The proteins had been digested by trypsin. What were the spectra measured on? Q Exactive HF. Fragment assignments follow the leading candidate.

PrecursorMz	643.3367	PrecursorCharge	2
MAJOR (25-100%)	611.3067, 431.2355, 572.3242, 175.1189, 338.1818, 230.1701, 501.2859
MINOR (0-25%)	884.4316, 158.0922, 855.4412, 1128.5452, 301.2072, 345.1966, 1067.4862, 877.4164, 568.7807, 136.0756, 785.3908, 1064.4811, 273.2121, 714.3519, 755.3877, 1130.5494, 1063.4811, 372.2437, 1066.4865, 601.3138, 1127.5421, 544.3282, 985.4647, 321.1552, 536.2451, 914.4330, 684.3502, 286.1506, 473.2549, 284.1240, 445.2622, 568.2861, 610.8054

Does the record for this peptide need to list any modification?
Yep: a TMT 6/10/11-plex tag on the N-terminus.

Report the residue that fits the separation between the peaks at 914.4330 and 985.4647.
Difference 71.0317, in line with alanine (A) (residue mass 71.0371).

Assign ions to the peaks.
{"431.2355": "y5", "572.3242": "b4", "175.1189": "y1", "230.1701": "whole tag", "501.2859": "b3", "158.0922": "y1-NH3", "855.4412": "b7", "301.2072": "b1", "785.3908": "y9", "273.2121": "a1", "714.3519": "y8", "372.2437": "b2", "544.3282": "a4", "985.4647": "y11", "914.4330": "y10", "286.1506": "y3-NH3", "284.1240": "internal PAD"}

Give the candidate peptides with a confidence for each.
(+229.16)-AAEAPADGAGAR (prob. 99%)

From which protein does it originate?
EH domain binding protein 1 like 1 (EHBP1L1, A0A9L0RIP8), residues 1346 to 1357.

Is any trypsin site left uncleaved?
The peptide contains none.

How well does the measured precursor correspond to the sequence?
Theoretical m/z 643.3385; mass error -2.9 ppm.